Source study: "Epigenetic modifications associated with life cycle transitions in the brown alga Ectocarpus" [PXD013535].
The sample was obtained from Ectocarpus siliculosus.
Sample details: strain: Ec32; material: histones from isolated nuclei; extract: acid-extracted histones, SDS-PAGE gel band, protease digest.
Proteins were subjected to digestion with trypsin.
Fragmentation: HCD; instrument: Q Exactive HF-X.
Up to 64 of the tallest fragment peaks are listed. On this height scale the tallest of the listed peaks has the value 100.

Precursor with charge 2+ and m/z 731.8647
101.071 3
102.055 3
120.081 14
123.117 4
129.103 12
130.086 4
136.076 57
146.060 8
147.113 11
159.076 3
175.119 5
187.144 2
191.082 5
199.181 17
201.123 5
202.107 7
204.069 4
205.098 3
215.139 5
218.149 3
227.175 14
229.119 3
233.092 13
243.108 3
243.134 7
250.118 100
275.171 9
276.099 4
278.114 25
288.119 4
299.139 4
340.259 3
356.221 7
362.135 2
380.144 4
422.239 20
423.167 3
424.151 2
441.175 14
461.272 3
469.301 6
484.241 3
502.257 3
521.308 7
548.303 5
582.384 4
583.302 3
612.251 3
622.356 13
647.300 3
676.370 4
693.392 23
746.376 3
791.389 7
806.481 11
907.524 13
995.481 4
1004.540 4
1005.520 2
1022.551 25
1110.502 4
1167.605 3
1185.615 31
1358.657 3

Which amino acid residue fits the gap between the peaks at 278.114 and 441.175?
The match is tyrosine (Y): gap 163.061, residue mass 163.063.

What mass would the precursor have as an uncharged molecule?
1461.715 Da, i.e. (m/z − 1.00728) × 2.

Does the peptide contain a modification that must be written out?
No.

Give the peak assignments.
y1 at 147.11, y2 at 218.15, y3 at 275.17, y4 at 422.24, y5 at 521.31, y6 at 622.36, y7 at 693.39, y8 at 806.48, y9 at 907.52, y10 at 1022.55, y11 at 1185.62, b2 at 278.11, b3 at 441.18, y1-18 at 129.10, y1-17 at 130.09, y2-17 at 201.12, y7-17 at 676.37, y10-18 at 1004.54, y10-17 at 1005.52, y11-18 at 1167.61, b3-18 at 423.17, b3-17 at 424.15, a2 at 250.12, int(TL-28) at 187.14, int(FG) at 205.10, int(TL) at 215.14, int(YDT-18) at 362.14, int(YDT) at 380.14, imm(F) at 120.08, imm(Y) at 136.08

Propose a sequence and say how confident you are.
NYYDTLATVFGAK
Estimated confidence: 0.99
Also possible: nothing close